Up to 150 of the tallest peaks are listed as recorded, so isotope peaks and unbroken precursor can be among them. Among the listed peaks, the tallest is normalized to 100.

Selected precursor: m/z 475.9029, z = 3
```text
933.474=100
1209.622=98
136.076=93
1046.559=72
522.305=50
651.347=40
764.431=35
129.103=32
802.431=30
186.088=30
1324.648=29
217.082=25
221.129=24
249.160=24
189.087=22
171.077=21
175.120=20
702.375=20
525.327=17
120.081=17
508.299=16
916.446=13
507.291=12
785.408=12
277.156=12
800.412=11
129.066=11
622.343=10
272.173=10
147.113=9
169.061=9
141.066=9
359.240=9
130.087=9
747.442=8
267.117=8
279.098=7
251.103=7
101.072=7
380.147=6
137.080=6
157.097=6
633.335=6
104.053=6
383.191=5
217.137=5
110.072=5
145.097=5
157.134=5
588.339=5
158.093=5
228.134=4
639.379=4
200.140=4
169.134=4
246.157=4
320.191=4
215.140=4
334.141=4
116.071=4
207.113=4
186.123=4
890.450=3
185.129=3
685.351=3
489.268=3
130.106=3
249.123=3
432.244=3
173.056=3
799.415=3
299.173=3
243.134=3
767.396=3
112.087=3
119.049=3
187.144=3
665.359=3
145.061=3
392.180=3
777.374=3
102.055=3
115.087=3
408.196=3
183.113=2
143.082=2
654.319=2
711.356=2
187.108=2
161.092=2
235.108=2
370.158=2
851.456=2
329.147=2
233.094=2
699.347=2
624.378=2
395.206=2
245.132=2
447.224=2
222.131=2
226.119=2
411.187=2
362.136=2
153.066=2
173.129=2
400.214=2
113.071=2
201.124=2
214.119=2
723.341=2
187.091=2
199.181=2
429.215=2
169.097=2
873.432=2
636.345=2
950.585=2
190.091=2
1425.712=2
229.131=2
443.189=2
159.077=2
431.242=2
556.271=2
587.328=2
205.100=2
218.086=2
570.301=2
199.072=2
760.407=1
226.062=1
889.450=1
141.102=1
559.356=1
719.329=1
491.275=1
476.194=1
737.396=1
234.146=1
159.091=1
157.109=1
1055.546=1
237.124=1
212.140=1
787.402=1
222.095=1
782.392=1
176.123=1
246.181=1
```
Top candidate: TDYIMYNPRPR
Confidence: confident
PTMs: none; Chemical formula: C63H96N18O18S; Bonds covered: 9 of 10; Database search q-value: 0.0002; From protein: ATP-dependent 6-phosphofructokinase (pfk, O15648); Position in protein: 56-66; Organism: Trypanosoma brucei; Measured neutral mass: 1424.687 Da; Stretches of unproven order: P8-R9
Peak identities: 933.474 y_7; 1209.622 y_9; 136.076 immonium Y; 1046.559 y_8; 802.431 y_6; 1324.648 y_10; 217.082 b_2; 249.160 YI-CO internal; 189.087 a_2; 175.120 y_1; 525.327 y_4; 508.299 y_4-NH3; 916.446 y_7-NH3; 785.408 y_6-NH3; 277.156 YI internal; 622.343 y_5-NH3; 272.173 y_2; 279.098 DY internal; 251.103 DY-CO internal; 380.147 b_3; 137.080 immonium Y M+1; 104.053 immonium M; 217.137 IM-CO internal; 158.093 y_1-NH3; 320.191 y_5++; 112.087 immonium R-NH3; 392.180 DYI internal; 408.196 YIM internal; 654.319 y_10-NH3++; 245.132 IM internal; 362.136 b_3-H2O; 190.091 a_2 M+1; 218.086 b_2 M+1; 199.072 b_2-H2O; 157.109 y_1-H2O; 176.123 y_1 M+1

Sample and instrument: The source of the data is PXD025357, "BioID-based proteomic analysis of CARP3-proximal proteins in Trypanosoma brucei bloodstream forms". This sample is of Trypanosoma brucei origin. Recorded for this sample: material: cells; time: bloodstream form. For digestion, trypsin was used. Instrument used: Q Exactive. The software merged each recognised isotope cluster into one peak at charge 1.